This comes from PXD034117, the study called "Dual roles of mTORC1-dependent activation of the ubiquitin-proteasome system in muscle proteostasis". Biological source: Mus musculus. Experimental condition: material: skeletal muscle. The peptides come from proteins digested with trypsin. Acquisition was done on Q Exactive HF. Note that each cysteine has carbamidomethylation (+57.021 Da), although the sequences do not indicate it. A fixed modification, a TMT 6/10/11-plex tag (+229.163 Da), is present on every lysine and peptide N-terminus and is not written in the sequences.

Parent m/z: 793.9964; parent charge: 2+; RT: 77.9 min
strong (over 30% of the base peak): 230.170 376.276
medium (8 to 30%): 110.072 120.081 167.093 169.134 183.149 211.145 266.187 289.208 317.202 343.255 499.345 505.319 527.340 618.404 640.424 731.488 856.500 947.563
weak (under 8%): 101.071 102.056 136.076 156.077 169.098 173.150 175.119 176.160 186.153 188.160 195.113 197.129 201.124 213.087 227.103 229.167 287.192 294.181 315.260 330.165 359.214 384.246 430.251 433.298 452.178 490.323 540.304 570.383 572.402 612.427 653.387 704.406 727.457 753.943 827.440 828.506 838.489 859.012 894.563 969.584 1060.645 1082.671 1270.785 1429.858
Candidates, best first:
#1 SPIISEIIEK (confidence 0.99)
PTMs: only the fixed ones
Formula: C67[13C]8H129N13[15N]2O21
Error: +5.4 ppm
Explained intensity: 57%
Cleavages seen: 8 of 9
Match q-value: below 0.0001
Observed mass: 1585.978 Da
Order taken from the database: P2-I3
Interpreted peaks:
imm. E: 102.056
intact tag: 230.170
a(1): 289.208
b(1): 317.202
ISE internal: 330.165
y(1): 376.276
a(3): 499.345
y(2): 505.319
b(3): 527.340
PIISE internal: 540.304
a(4): 612.427
y(3): 618.404
b(4): 640.424
PIISEI internal: 653.387
b(5): 727.457
y(4): 731.488
a(6): 828.506
b(6)-H2O: 838.489
b(6): 856.500
y(6): 947.563
b(7): 969.584
y(7): 1060.645
b(8): 1082.671
y(9): 1270.785